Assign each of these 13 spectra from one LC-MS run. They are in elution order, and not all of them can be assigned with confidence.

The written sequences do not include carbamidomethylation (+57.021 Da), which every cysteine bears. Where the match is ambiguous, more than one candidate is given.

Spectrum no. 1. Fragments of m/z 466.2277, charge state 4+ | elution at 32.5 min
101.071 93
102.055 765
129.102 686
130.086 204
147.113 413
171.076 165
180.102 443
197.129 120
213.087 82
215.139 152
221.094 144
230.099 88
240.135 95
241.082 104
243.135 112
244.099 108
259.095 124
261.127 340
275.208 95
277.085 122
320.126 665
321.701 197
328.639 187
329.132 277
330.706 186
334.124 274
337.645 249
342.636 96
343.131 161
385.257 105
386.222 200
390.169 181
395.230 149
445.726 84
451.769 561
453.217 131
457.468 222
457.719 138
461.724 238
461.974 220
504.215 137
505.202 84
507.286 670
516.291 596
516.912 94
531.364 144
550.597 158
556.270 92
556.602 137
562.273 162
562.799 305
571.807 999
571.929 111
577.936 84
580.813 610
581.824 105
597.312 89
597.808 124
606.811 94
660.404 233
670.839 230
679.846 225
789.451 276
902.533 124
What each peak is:
| m/z | ion |
|---|---|
| 571.81 | y9-H2O++ |
| 102.06 | Imm-E |
| 129.10 | y1-H2O |
| 507.29 | y8-H2O++ |
| 580.81 | y9++ |
| 516.29 | y8++ |
| 451.77 | y7++ |
| 147.11 | y1 |
| 261.13 | b2 |
| 789.45 | y6 |
| 461.72 | precursor-H2O++++ |
| 660.40 | y5 |
| 670.84 | y11-H2O++ |
| 679.85 | y11++ |
| 461.97 | precursor-NH3++++ |
| 130.09 | y1-NH3 |
| 386.22 | y6-H2O++ |
| 321.70 | y5-H2O++ |
| 330.71 | y5++ |
| 390.17 | b3 |
| 215.14 | int(EL-CO) |
| 395.23 | y6++ |
| 531.36 | y4 |
| 504.22 | b4 |
| 902.53 | y7 |
| 259.10 | int(EE) |
| 277.09 | int(M(ox)E) |
| 197.13 | b2-CH4SO |
| 243.14 | int(EL) |
| 385.26 | y3-H2O |
| 241.08 | int(EE-H2O) |
| 275.21 | y2 |
| 101.07 | Imm-Q |
Best match: IM(ox)ENQ(-nh3)SEELEEKQKK (more likely than not)
Precursor neutral mass: 1860.882 Da

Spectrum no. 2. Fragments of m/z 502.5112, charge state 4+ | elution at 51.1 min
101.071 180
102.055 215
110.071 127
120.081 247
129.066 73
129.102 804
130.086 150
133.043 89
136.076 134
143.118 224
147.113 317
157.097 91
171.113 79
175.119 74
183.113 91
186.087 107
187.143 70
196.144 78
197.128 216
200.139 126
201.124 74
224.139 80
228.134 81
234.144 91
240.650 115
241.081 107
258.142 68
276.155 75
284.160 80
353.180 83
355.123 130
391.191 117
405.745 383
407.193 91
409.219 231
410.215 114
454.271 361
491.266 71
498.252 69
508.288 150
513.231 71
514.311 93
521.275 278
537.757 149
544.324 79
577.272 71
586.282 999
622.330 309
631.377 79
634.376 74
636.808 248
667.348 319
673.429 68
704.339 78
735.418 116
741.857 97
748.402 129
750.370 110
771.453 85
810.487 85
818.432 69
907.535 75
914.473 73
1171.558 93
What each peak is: none made
Best match: unknown
Precursor neutral mass: 2006.016 Da

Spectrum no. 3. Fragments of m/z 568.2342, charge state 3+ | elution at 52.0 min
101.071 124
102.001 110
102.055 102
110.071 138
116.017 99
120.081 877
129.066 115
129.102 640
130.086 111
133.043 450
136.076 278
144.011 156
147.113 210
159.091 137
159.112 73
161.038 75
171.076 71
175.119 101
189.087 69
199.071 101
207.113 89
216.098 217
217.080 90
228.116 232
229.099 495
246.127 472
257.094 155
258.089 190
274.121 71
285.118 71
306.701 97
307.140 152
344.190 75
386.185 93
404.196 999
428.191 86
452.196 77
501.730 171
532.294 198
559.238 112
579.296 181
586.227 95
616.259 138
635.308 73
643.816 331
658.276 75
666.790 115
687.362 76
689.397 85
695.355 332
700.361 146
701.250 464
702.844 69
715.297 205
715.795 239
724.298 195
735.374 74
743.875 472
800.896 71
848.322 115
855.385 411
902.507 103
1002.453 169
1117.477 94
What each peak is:
| m/z | ion |
|---|---|
| 404.20 | y3 |
| 120.08 | Imm-F |
| 129.10 | y1-H2O |
| 246.13 | a2 |
| 701.25 | b6 |
| 133.04 | a1 |
| 855.39 | y6 |
| 695.36 | y5 |
| 136.08 | Imm-Y |
| 715.80 | y11++ iso1 |
| 216.10 | int(TN) |
| 147.11 | y1 |
| 715.30 | y11++ |
| 532.29 | y4 |
| 258.09 | int(PC) |
| 501.73 | y7++ |
| 1002.45 | y7 |
| 307.14 | y2 |
| 616.26 | y9++ |
| 666.79 | y10++ |
| 848.32 | b7 |
| 559.24 | y8++ |
| 130.09 | y1-NH3 |
| 199.07 | int(D(-h2o)T) |
| 586.23 | b5 |
| 1117.48 | y8 |
| 386.19 | y3-H2O |
| 428.19 | y6++ |
| 452.20 | int(CYK) |
| 658.28 | y10-NH3++ |
| 171.08 | int(D(-h2o)T-CO) |
| 274.12 | b2 |
Best match: CLD(-h2o)TNDFCYKPCK (more likely than not); CLDT(-h2o)NDFCYKPCK (less likely)
Precursor neutral mass: 1701.681 Da

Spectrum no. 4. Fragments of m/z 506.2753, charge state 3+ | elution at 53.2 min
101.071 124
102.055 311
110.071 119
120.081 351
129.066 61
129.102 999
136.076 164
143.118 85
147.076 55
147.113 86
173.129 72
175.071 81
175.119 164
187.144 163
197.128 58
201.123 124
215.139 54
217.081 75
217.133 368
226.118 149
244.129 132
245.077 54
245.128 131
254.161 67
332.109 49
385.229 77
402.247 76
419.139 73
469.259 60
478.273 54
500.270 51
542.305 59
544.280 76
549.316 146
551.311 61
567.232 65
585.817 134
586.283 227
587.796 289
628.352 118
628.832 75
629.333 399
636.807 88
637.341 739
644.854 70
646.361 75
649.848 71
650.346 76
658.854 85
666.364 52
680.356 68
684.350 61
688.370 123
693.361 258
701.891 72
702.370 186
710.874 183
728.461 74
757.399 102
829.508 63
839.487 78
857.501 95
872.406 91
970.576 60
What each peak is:
| m/z | ion |
|---|---|
| 629.33 | y5-NH3 |
| 120.08 | Imm-F |
| 587.80 | y10++ |
| 175.12 | y1 |
| 549.32 | y4 |
| 402.25 | y3 |
| 544.28 | y9++ |
| 646.36 | y5 |
| 500.27 | precursor-H2O+++ |
Best match: KTISSE(-h2o)DKPFNLR (less likely); KTISS(-h2o)EDKPFNLR (less likely); KTISSED(-h2o)KPFNLR (less likely)
Precursor neutral mass: 1515.804 Da

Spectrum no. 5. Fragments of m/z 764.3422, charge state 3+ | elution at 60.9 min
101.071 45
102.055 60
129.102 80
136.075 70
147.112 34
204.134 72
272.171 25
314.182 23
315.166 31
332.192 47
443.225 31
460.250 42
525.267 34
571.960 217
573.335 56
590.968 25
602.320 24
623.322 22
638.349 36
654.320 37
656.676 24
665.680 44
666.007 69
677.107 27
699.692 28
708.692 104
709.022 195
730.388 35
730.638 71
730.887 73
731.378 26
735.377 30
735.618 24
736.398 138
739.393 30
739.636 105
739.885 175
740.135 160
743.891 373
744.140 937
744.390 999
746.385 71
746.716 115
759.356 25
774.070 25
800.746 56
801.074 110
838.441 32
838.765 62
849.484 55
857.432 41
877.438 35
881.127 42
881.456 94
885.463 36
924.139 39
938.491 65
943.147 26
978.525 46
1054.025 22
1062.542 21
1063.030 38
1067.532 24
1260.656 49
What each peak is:
| m/z | ion |
|---|---|
| 129.10 | y1-H2O |
| 938.49 | y10 |
| 102.06 | Imm-E |
| 101.07 | a1 |
| 638.35 | y6 |
| 147.11 | y1 |
| 525.27 | y5 |
| 1067.53 | y11 |
Best match: QGQHQQEEEEEGGSVLSGFSK selected as M+1 (about even); QGQHQQ(deam)EEEEEGGSVLSGFSK (less likely); QGQHQ(deam)QEEEEEGGSVLSGFSK (less likely); QGQ(deam)HQQEEEEEGGSVLSGFSK (less likely)
Precursor neutral mass: 2290.005 Da (M+1 peak)

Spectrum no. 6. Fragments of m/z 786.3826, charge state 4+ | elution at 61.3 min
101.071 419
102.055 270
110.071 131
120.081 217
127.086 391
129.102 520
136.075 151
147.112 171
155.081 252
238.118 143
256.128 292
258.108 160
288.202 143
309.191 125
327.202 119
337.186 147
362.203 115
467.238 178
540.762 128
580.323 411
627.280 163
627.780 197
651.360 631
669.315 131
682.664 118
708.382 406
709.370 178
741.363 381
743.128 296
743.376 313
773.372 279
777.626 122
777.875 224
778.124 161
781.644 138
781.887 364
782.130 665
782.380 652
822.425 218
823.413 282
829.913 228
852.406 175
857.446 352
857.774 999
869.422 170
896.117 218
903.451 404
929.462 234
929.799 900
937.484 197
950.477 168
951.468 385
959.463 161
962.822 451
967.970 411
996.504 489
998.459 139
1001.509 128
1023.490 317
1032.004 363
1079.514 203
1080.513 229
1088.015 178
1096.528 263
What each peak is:
| m/z | ion |
|---|---|
| 782.13 | precursor-NH3++++ |
| 782.38 | precursor-NH3++++ iso1 |
| 651.36 | b5 |
| 129.10 | y1-H2O |
| 101.07 | Imm-Q |
| 580.32 | b4 |
| 967.97 | y16++ |
| 708.38 | b6 |
| 903.45 | y15++ |
| 951.47 | b8 |
| 741.36 | y7 |
| 781.89 | precursor-H2O++++ |
| 1032.00 | y17++ |
| 1023.49 | y17-NH3++ |
| 823.41 | b7 |
| 773.37 | y13++ |
| 102.06 | Imm-E |
| 1096.53 | y18++ |
| 1080.51 | b9 |
| 829.91 | y14++ |
| 120.08 | Imm-F |
| 467.24 | b3 |
| 1088.02 | y18-NH3++ |
| 852.41 | y8-NH3 |
| 147.11 | y1 |
| 869.42 | y8 |
| 959.46 | y16-NH3++ |
| 258.11 | int(QE) |
| 136.08 | Imm-Y |
| 998.46 | y9 |
| 669.32 | b11++ |
| 110.07 | Imm-H |
| 540.76 | b9++ |
| 362.20 | y3 |
Best match: RFYLAGN(deam)QEQEFLKYQQEQGGHQSQK (about even); RFYLAGNQ(deam)EQEFLKYQQEQGGHQSQK (less likely); RFYLAGNQEQEFLKYQQEQGGHQSQK selected as M+1 (less likely)
Precursor neutral mass: 3141.501 Da

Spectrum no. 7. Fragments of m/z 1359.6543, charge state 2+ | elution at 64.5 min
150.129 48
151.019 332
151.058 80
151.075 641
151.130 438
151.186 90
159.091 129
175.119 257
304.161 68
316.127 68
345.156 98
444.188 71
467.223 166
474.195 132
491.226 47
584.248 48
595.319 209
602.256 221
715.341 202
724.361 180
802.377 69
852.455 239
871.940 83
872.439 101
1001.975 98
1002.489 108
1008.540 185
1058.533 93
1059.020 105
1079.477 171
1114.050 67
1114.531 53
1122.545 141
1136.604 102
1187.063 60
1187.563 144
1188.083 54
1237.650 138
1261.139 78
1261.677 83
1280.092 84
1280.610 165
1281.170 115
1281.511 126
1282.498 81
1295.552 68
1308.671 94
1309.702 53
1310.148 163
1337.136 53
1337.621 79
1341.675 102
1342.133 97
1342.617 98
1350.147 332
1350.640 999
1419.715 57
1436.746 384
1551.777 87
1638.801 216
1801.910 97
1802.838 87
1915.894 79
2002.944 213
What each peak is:
| m/z | ion |
|---|---|
| 1350.64 | precursor-NH3++ |
| 1436.75 | y12 |
| 1350.15 | precursor-H2O++ |
| 175.12 | y1 |
| 852.46 | y6 |
| 602.26 | b5 |
| 1638.80 | y14 |
| 2002.94 | y17 |
| 595.32 | y4 |
| 715.34 | b6 |
| 1008.54 | y8 |
| 724.36 | y5 |
| 1079.48 | b9 |
| 467.22 | y3 |
| 1187.56 | y20++ iso1 |
| 1122.55 | y19++ |
| 1237.65 | y10 |
| 474.20 | b4 |
| 159.09 | Imm-W |
| 1136.60 | y9 |
| 345.16 | b3 |
| 1001.98 | y17++ |
| 1551.78 | y13 |
| 1280.09 | y21++ |
| 1915.89 | y16 |
| 444.19 | int(WEQ) |
| 802.38 | b7 |
| 304.16 | y2 |
| 316.13 | int(WE) |
| 1187.06 | y20++ |
| 1419.72 | y12-NH3 |
| 584.25 | b5-H2O |
Best match: SAWEQISNYSDQATQGVKEKYER selected as M+1 (highly likely)
Monoisotopic mass: 2716.2729 Da
Backbone bonds with an ion: 18 of 22
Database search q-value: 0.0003
Precursor neutral mass: 2717.294 Da (M+1 peak)
Order taken from the database: S1-A2, N8-Y9, Q12-A13, G16-V17

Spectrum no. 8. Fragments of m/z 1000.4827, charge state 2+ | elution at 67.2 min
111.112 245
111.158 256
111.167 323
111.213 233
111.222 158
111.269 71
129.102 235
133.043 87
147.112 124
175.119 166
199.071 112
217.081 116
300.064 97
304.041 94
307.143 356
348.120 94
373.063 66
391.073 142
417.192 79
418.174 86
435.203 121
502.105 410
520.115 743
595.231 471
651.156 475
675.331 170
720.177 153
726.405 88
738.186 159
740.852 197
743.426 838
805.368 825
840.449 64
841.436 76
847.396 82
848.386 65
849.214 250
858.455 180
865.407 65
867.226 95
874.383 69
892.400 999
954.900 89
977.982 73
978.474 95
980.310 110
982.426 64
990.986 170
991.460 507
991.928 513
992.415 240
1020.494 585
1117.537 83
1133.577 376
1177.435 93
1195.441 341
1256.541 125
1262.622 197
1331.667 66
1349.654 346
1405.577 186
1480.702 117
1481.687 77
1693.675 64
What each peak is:
| m/z | ion |
|---|---|
| 743.43 | y6 |
| 858.46 | y7 |
| 990.99 | precursor-H2O++ |
| 175.12 | y1 |
| 1256.54 | b11 |
| 726.41 | y6-NH3 |
| 1117.54 | y9-NH3 |
| 847.40 | b8-H2O |
| 1331.67 | y11-NH3 |
| 865.41 | b8 |
Best match: SSNSFQTLFEN(deam)QNGRIR selected as M+1 (less likely)
Precursor neutral mass: 1998.951 Da (M+1 peak)

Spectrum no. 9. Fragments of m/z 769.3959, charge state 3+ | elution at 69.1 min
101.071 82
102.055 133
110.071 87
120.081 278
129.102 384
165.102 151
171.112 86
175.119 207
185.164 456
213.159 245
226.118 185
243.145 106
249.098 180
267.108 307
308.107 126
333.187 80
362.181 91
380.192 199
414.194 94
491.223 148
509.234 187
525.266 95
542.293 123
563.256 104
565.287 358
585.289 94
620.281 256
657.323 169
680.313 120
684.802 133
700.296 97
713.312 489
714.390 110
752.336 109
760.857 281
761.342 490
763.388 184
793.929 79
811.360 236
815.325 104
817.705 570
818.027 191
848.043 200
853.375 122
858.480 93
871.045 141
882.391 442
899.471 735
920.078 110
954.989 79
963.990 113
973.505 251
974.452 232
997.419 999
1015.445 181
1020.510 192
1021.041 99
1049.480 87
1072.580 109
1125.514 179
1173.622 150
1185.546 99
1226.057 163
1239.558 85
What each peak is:
| m/z | ion |
|---|---|
| 899.47 | y16++ |
| 267.11 | b2 |
| 973.51 | y8 |
| 175.12 | y1 |
| 380.19 | b3 |
| 509.23 | b4 |
| 763.39 | precursor-H2O+++ |
| 249.10 | b2-H2O |
| 1173.62 | y10 |
| 491.22 | b4-H2O |
| 102.06 | a1 |
| 963.99 | y17++ |
| 1072.58 | y9 |
| 858.48 | y7 |
| 362.18 | b3-H2O |
| 110.07 | Imm-H |
| 101.07 | Imm-Q |
| 954.99 | y17-H2O++ |
Best match: EHLEPN(deam)LEGLTVDEAIQNKR (more likely than not)
Precursor neutral mass: 2305.166 Da

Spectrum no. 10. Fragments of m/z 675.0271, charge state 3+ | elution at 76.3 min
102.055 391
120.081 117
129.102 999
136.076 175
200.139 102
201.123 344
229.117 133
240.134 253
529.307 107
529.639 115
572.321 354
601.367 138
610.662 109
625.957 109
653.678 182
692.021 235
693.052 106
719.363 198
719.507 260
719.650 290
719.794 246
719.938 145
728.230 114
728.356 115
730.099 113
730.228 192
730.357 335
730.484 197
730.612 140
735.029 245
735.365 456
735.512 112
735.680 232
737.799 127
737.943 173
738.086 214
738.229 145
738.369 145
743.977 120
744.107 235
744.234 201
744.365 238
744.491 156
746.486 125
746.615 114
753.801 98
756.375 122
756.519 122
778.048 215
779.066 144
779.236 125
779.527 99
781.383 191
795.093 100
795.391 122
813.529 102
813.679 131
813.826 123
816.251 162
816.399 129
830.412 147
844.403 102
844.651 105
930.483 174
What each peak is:
| m/z | ion |
|---|---|
| 102.06 | Imm-E |
| 201.12 | a2 |
| 930.48 | y8 |
| 601.37 | y5 |
| 229.12 | b2 |
| 756.38 | y14-NH3++ |
Best match: N(deam)IKHNGNISLDDVIEIAR selected as M+1 (less likely); NIKHN(deam)GNISLDDVIEIAR selected as M+1 (less likely)
Precursor neutral mass: 2022.059 Da (M+1 peak)

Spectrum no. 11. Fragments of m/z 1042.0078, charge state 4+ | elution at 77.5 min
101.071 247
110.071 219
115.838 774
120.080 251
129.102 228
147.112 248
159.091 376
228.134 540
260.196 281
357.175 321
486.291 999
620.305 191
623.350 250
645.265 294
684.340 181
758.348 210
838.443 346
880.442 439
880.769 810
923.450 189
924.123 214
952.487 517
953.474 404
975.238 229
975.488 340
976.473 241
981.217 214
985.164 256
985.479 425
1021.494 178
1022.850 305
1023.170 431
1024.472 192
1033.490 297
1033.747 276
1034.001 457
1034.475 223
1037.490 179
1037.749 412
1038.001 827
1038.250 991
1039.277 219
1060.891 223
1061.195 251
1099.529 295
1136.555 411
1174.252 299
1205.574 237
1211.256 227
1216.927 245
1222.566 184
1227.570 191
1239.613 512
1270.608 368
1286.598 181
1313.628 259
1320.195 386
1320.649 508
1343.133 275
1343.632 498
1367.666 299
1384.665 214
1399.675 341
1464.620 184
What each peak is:
| m/z | ion |
|---|---|
| 486.29 | y4 |
| 1038.25 | precursor-NH3++++ iso2 |
| 1038.00 | precursor-NH3++++ iso1 |
| 880.77 | y23+++ iso1 |
| 228.13 | b2 |
| 952.49 | y8 |
| 1239.61 | y10 |
| 1343.63 | b24++ iso1 |
| 880.44 | y23+++ |
| 1037.75 | precursor-NH3++++ |
| 1136.56 | y30+++ |
| 953.47 | y17++ |
| 159.09 | Imm-W |
| 838.44 | y7 |
| 1399.68 | b25++ |
| 357.18 | b3 |
| 1022.85 | y27+++ |
| 1174.25 | y31+++ |
| 1367.67 | y11 |
| 1099.53 | b9 |
| 645.27 | b5 |
| 260.20 | y2 |
| 1343.13 | b24++ |
| 623.35 | y5 |
| 147.11 | y1 |
| 101.07 | Imm-Q |
| 1216.93 | y32+++ |
| 129.10 | y1-H2O |
| 110.07 | Imm-H |
| 1384.67 | y24++ |
| 758.35 | b6 |
| 620.31 | y10++ |
| 923.45 | y24+++ |
| 1222.57 | y10-NH3 |
| 1286.60 | b23++ |
| 684.34 | y11++ |
| 1037.49 | precursor-H2O++++ |
Best match: LNECQLNNLNALEPDHRVES(-h2o)EGGLIQTWNSQHPELK (about even); LNECQLNNLNALEPDHRVESE(-h2o)GGLIQTWNSQHPELK (less likely)
Precursor neutral mass: 4164.002 Da

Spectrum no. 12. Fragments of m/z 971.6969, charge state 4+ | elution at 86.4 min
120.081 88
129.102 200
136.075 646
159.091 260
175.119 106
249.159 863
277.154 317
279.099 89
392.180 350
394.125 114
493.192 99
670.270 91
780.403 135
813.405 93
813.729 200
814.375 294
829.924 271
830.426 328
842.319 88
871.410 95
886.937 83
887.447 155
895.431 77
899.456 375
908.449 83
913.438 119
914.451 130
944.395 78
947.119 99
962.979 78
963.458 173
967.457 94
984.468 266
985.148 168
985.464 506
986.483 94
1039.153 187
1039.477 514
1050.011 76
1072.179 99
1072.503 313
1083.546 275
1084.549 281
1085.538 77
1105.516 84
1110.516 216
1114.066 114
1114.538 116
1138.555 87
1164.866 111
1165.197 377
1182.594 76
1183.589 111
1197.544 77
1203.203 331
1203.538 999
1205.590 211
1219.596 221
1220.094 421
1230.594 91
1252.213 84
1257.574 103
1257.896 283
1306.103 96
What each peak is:
| m/z | ion |
|---|---|
| 1203.54 | y32+++ iso1 |
| 249.16 | a2 |
| 136.08 | Imm-Y |
| 1220.09 | y22++ iso1 |
| 1165.20 | y31+++ iso1 |
| 899.46 | y16++ |
| 392.18 | b3 |
| 1203.20 | y32+++ |
| 277.15 | b2 |
| 1219.60 | y22++ |
| 1110.52 | y30+++ |
| 1039.15 | y28+++ |
| 780.40 | y6 |
| 394.13 | int(DYD) |
| 1164.87 | y31+++ |
| 175.12 | y1 |
| 1257.57 | y33+++ |
| 493.19 | int(DYDV) |
| 1072.18 | y29+++ |
| 813.41 | y22+++ |
| 670.27 | b5 |
| 120.08 | Imm-F |
| 908.45 | y25+++ |
| 895.43 | y7 |
Best match: IYDYDVYNDLGDPDKGENHARPVLGGN(deam)DTFPYPR (about even); IYDYDVYNDLGDPDKGEN(deam)HARPVLGGNDTFPYPR (less likely)
Precursor neutral mass: 3882.758 Da

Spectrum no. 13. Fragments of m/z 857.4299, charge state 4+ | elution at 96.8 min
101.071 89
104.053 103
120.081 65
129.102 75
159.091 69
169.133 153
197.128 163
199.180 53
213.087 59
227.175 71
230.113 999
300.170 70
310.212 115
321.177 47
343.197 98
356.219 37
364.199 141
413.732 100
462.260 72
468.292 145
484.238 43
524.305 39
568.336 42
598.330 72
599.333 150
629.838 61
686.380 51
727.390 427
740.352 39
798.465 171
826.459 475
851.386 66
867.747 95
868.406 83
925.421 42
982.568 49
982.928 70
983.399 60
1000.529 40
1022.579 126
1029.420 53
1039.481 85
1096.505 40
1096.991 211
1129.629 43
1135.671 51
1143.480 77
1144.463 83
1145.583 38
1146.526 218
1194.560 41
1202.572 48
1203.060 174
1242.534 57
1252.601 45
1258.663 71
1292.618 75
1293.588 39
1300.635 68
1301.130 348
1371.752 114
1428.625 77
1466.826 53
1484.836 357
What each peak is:
| m/z | ion |
|---|---|
| 826.46 | b7 |
| 727.39 | b6 |
| 1301.13 | y22++ |
| 1146.53 | y19++ |
| 1096.99 | y18++ |
| 1203.06 | y20++ |
| 798.47 | a7 |
| 197.13 | int(VP) |
| 169.13 | int(VP-CO) |
| 599.33 | b5 |
| 468.29 | b4 |
| 364.20 | b6++ |
| 1022.58 | b9 |
| 310.21 | int(PVL) |
| 104.05 | Imm-M |
| 413.73 | b7++ |
| 867.75 | y22+++ |
| 101.07 | Imm-Q |
| 1039.48 | y17++ |
| 1143.48 | y9 |
| 1428.63 | y11 |
| 1292.62 | y22-NH3++ |
| 129.10 | y1-H2O |
| 462.26 | b8++ |
| 300.17 | b5++ |
| 982.93 | y16++ |
| 159.09 | Imm-W |
| 851.39 | y7-H2O |
| 1242.53 | y10 |
| 1029.42 | y8 |
| 1135.67 | b10 |
| 321.18 | y3 |
| 1252.60 | y21++ |
| 484.24 | y4 |
| 568.34 | b10++ |
| 925.42 | y15++ |
| 1194.56 | y20-NH3++ |
| 524.31 | int(PVLVD) |
| 740.35 | y6 |
Best match: RTPLMQVPVLVDLN(deam)GNHLWVNCEQQYSSK (highly likely)
Monoisotopic mass: 3425.6860 Da
Backbone bonds with an ion: 18 of 28
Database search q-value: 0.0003
Precursor neutral mass: 3425.690 Da
Order taken from the database: R1-L4, G15-L18, C22-E23, S27-K29

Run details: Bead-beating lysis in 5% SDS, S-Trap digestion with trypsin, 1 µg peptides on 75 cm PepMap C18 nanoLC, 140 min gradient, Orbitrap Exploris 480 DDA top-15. Sample conditions: material: tempeh; extract: SDS lysate, S-Trap tryptic peptides. Cleaved with trypsin. The instrument was Orbitrap Exploris 480, and the fragmentation method was HCD.